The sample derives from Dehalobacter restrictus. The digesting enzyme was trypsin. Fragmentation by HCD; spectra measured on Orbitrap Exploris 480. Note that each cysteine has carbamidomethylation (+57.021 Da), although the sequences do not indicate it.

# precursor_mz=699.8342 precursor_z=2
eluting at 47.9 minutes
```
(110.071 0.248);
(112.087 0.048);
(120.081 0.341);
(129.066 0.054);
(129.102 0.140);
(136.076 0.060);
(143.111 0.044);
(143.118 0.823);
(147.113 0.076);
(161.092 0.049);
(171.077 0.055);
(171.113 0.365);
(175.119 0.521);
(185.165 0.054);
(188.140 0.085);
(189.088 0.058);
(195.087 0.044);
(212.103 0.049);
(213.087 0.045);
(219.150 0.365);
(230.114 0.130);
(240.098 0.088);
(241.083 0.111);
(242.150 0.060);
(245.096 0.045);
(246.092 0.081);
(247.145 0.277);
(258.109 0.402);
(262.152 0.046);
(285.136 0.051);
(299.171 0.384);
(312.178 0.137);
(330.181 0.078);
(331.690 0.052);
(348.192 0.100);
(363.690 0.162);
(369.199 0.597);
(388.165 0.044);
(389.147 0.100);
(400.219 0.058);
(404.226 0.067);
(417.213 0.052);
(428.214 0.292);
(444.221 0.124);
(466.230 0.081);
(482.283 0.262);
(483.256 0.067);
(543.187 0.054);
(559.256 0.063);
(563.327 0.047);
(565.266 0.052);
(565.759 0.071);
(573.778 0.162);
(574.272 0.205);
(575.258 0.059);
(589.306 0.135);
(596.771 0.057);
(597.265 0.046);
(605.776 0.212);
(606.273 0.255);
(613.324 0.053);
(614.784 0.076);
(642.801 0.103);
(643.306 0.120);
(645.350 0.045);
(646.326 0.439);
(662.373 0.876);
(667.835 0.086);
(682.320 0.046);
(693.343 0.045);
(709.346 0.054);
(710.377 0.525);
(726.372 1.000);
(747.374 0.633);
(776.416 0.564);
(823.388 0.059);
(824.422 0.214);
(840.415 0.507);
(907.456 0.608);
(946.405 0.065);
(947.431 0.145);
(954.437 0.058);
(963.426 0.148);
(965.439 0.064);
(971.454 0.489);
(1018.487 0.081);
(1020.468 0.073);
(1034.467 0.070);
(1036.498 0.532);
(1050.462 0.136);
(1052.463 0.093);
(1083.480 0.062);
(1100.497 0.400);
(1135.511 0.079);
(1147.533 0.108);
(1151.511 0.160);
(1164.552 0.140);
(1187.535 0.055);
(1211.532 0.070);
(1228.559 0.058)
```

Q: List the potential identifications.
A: GLQEMNPM[Oxidation]LGHR
Match confidence: very high, 98%
Alternatives: none

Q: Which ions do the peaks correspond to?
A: 175.119 [y1], 312.178 [y2], 369.199 [y3], 482.283 [y4], 726.372 [y6], 363.690 [y6 2+], 840.415 [y7], 971.454 [y8], 1100.497 [y9], 1228.559 [y10], 614.784 [y10 2+], 171.113 [b2], 299.171 [b3], 428.214 [b4], 559.256 [b5], 662.373 [y6-CH4SO], 709.346 [y6-NH3], 331.690 [y6-CH4SO 2+], 776.416 [y7-CH4SO], 823.388 [y7-NH3], 907.456 [y8-CH4SO], 954.437 [y8-NH3], 1036.498 [y9-CH4SO], 1083.480 [y9-NH3], 1164.552 [y10-CH4SO], 1211.532 [y10-NH3], 605.776 [y10-H2O 2+], 606.273 [y10-NH3 2+], 143.118 [a2], 400.219 [a4], 667.835 [prec-CH4SO 2+], 389.147 [int QEM], 110.071 [imm(H)], 112.087 [imm(R-NH3)]

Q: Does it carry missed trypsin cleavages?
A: The peptide contains none.

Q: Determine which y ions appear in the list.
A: y1, y2, y3, y4, y6, y7, y8, y9 and y10.